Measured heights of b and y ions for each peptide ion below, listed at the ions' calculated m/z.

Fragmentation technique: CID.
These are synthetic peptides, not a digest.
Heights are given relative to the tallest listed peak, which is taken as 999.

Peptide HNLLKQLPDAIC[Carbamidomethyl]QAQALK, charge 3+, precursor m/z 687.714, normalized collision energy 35
252.109 <108> = b2; 260.197 <54> = y2; 329.698 <13> = y6++; 331.234 <108> = y3; 365.193 <108> = b3; 367.719 <27> = b6++; 409.713 <108> = y7++; 424.261 <270> = b7++; 459.293 <149> = y4; 466.255 <67> = y8++
472.787 <81> = b8++; 478.277 <338> = b4; 501.774 <27> = y9++; 530.330 <554> = y5; 559.287 <40> = y10++; 565.819 <432> = b10++; 606.372 <189> = b5; 607.814 <702> = y11++; 622.362 <364> = b11++; 658.388 <351> = y6
664.356 <203> = y12++; 702.377 <108> = b12++; 728.385 <54> = y13++; 734.431 <67> = b6; 766.406 <216> = b13++; 792.432 <203> = y14++; 801.925 <149> = b14++; 818.419 <959> = y7; 847.515 <567> = b7; 848.974 <405> = y15++
865.954 <324> = b15++; 901.473 <513> = b16++; 905.516 <554> = y16++; 931.503 <378> = y8; 944.568 <108> = b8; 958.015 <607> = b17++; 962.538 <999> = y17++; 1002.540 <378> = y9; 1059.595 <54> = b9; 1117.567 <108> = y10
1130.632 <54> = b10; 1214.620 <526> = y11; 1243.716 <54> = b11; 1327.704 <27> = y12

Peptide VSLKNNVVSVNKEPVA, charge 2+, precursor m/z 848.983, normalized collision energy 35
286.176 <310> = y3; 300.192 <10> = b3; 415.219 <80> = y4; 422.232 <20> = y8++; 427.758 <30> = b8++; 428.287 <50> = b4; 471.274 <50> = b9++; 520.809 <20> = b10++; 542.330 <100> = b5; 543.314 <140> = y5
577.830 <20> = b11++; 578.322 <20> = y11++; 635.344 <20> = y12++; 641.878 <70> = b12++; 656.373 <150> = b6; 657.357 <609> = y6; 699.391 <200> = y13++; 706.399 <879> = b13++; 754.925 <509> = b14++; 755.441 <819> = b7
756.425 <410> = y7; 799.449 <100> = y15++; 804.459 <999> = b15++; 854.509 <210> = b8; 941.541 <140> = b9; 942.525 <509> = y9; 1040.610 <400> = b10; 1041.594 <250> = y10; 1154.653 <190> = b11; 1155.637 <200> = y11
1269.680 <270> = y12; 1282.748 <310> = b12; 1397.775 <30> = y13; 1411.790 <969> = b13; 1510.859 <10> = y14

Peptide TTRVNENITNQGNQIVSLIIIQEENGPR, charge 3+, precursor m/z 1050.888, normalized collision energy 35
329.193 <110> = y3; 359.204 <40> = b3; 408.204 <30> = b7++; 443.236 <180> = y4; 458.272 <30> = b4; 471.736 <20> = y8++; 515.270 <50> = b9++; 528.278 <20> = y9++; 572.279 <350> = y5; 584.820 <20> = y10++
636.321 <40> = b11++; 641.362 <40> = y11++; 664.831 <20> = b12++; 684.878 <80> = y12++; 701.321 <699> = y6; 721.853 <40> = b13++; 734.412 <50> = y13++; 785.882 <120> = b14++; 790.954 <30> = y14++; 815.401 <70> = b7
829.380 <789> = y7; 842.424 <340> = b15++; 854.983 <110> = y15++; 891.958 <250> = b16++; 912.005 <50> = y16++; 928.485 <240> = b8; 935.474 <220> = b17++; 940.515 <120> = y17++; 942.464 <999> = y8; 992.016 <549> = b18++
1004.545 <100> = y18++; 1029.532 <380> = b9; 1055.548 <60> = y9; 1061.566 <30> = y19++; 1105.100 <889> = b20++; 1112.090 <80> = y20++; 1143.575 <200> = b10; 1161.642 <659> = b21++; 1168.632 <460> = y10; 1225.654 <579> = y22++
1271.634 <160> = b11; 1281.716 <270> = y11; 1290.193 <430> = b23++; 1328.655 <60> = b12; 1347.196 <70> = y24++; 1354.714 <470> = b24++; 1368.748 <320> = y12; 1396.730 <120> = y25++; 1411.736 <480> = b25++; 1440.246 <330> = b26++
1442.698 <20> = b13; 1467.817 <250> = y13; 1474.781 <20> = y26++; 1488.773 <60> = b27++; 1525.305 <20> = y27++; 1570.757 <30> = b14; 1580.901 <30> = y14; 1683.841 <60> = b15; 1708.959 <20> = y15; 1782.909 <70> = b16
1880.024 <20> = y17

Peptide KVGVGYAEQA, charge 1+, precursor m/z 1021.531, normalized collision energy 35
347.156 <20> = y3; 384.261 <70> = b4; 418.193 <40> = y4; 441.282 <20> = b5; 581.257 <50> = y5; 604.345 <300> = b6; 638.278 <90> = y6; 675.382 <430> = b7; 737.346 <90> = y7; 794.368 <360> = y8
804.425 <979> = b8; 893.436 <420> = y9; 932.484 <999> = b9

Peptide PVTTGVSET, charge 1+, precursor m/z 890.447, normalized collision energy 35
298.176 <50> = b3; 336.140 <20> = y3; 399.224 <80> = b4; 456.245 <240> = b5; 492.230 <50> = y5; 555.314 <929> = b6; 593.278 <250> = y6; 642.346 <210> = b7; 694.325 <380> = y7; 771.388 <999> = b8
793.394 <20> = y8

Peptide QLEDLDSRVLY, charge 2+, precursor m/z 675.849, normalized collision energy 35
242.150 <50> = b2; 295.165 <320> = y2; 371.193 <60> = b3; 394.234 <30> = y3; 479.235 <150> = b8++; 486.219 <30> = b4; 528.770 <799> = b9++; 550.335 <70> = y4; 555.277 <20> = y9++; 585.312 <999> = b10++
599.304 <60> = b5; 611.819 <20> = y10++; 637.367 <270> = y5; 714.330 <80> = b6; 752.394 <350> = y6; 801.362 <10> = b7; 865.478 <110> = y7; 957.464 <60> = b8; 980.505 <150> = y8; 1056.532 <440> = b9
1109.547 <160> = y9; 1169.616 <50> = b10

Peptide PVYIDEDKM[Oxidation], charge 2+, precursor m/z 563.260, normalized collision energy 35
166.053 <50> = y1; 197.128 <260> = b2; 294.148 <70> = y2; 360.192 <310> = b3; 409.175 <110> = y3; 465.200 <30> = y7++; 473.276 <120> = b4; 480.737 <30> = b8++; 514.734 <10> = y8++; 538.218 <150> = y4
588.303 <140> = b5; 653.245 <380> = y5; 717.345 <60> = b6; 766.329 <310> = y6; 832.372 <110> = b7; 929.392 <999> = y7; 960.467 <200> = b8; 1028.460 <50> = y8